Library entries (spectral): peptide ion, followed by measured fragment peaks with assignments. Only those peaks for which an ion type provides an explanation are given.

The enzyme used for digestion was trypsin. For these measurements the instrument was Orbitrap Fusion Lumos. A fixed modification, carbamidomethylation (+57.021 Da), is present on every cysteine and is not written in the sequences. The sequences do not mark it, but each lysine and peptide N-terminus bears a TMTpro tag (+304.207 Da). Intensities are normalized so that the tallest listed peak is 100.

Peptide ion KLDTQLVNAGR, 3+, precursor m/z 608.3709
x:305.214, relInt:26, ann:tag ion
x:369.262, relInt:22, ann:b1^2
x:400.193, relInt:9, ann:y4-17
x:483.317, relInt:43, ann:b3^2
x:516.289, relInt:16, ann:y5
x:597.868, relInt:39, ann:b5^2
x:629.376, relInt:13, ann:y6
x:654.413, relInt:30, ann:b6^2
x:703.945, relInt:23, ann:b7^2
x:757.436, relInt:18, ann:y7
x:858.476, relInt:100, ann:y8
x:973.504, relInt:15, ann:y9
x:1086.595, relInt:28, ann:y10
Conf.: 99%

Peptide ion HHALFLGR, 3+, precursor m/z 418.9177
x:110.071, relInt:70, ann:immonium H
x:175.119, relInt:11, ann:y1
x:209.103, relInt:9, ann:int HA
x:215.114, relInt:5, ann:y2-17
x:232.140, relInt:5, ann:y2
x:233.165, relInt:9, ann:int LF-28
x:261.160, relInt:8, ann:int LF
x:290.170, relInt:31, ann:b2^2
x:305.214, relInt:18, ann:tag ion
x:325.688, relInt:25, ann:b3^2
x:328.199, relInt:8, ann:y3-17
x:345.224, relInt:9, ann:y3
x:382.231, relInt:7, ann:b4^2
x:407.240, relInt:10, ann:y7^2
x:414.278, relInt:34, ann:a1
x:442.273, relInt:100, ann:b1
x:492.292, relInt:26, ann:y4
x:605.377, relInt:52, ann:y5
x:676.415, relInt:57, ann:y6
x:813.472, relInt:13, ann:y7
Conf.: 99%